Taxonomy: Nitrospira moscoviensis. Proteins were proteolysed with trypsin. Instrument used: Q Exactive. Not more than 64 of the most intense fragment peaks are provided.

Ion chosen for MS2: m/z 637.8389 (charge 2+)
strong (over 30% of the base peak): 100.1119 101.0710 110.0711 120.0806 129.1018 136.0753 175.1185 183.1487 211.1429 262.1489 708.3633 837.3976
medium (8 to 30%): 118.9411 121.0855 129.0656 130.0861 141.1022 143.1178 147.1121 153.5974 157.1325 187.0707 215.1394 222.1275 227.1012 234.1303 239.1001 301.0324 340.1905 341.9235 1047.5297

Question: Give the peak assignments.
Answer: 175.1185 (y1 +R), 262.1489 (y2 +S), 708.3633 (y6), 837.3976 (y7 +E), 1047.5297 (y9 +PI), 129.0656 (b2 +GA), 101.0710 (a2), 120.0806 (F immonium)

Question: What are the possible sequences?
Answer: GAVPIELFGESR
Conf.: 99%
Not ruled out: none close